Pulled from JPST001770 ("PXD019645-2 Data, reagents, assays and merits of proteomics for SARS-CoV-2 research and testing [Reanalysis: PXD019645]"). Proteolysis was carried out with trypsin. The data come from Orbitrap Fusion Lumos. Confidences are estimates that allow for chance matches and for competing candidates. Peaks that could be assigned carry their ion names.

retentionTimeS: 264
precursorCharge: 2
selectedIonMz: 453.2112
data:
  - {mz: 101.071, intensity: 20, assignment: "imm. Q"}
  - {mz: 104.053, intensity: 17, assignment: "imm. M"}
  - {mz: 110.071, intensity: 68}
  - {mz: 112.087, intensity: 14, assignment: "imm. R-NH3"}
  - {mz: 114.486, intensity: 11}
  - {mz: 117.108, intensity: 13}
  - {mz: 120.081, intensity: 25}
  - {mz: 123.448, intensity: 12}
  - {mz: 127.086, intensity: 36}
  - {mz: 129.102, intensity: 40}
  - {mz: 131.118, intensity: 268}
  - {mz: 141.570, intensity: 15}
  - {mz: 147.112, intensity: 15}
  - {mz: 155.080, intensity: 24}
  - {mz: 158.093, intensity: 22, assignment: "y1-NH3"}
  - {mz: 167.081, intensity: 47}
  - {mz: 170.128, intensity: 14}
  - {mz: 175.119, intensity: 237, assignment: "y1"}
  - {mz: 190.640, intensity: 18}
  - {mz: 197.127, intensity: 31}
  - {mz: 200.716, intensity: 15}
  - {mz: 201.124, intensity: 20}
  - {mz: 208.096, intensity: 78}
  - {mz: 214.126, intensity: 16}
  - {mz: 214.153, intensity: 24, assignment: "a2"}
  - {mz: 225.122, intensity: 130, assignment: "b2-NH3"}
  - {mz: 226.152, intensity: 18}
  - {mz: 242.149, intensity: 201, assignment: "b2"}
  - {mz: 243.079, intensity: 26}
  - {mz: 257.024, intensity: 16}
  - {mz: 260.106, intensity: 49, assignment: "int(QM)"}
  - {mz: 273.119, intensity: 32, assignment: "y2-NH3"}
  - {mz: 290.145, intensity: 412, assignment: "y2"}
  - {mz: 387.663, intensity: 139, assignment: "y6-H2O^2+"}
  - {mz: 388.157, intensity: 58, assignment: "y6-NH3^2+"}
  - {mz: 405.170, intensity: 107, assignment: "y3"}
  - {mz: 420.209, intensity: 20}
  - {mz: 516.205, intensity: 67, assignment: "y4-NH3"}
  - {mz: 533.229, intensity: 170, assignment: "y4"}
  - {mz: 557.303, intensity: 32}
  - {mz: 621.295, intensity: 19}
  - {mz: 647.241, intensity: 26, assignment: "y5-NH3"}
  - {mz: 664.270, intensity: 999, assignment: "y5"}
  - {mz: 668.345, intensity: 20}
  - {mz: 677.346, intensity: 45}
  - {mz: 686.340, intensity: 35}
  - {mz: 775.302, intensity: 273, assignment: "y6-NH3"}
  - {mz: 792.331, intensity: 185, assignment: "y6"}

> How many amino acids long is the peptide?
7 residues long.

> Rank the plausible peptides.
LQMQDDR (prob. 99%)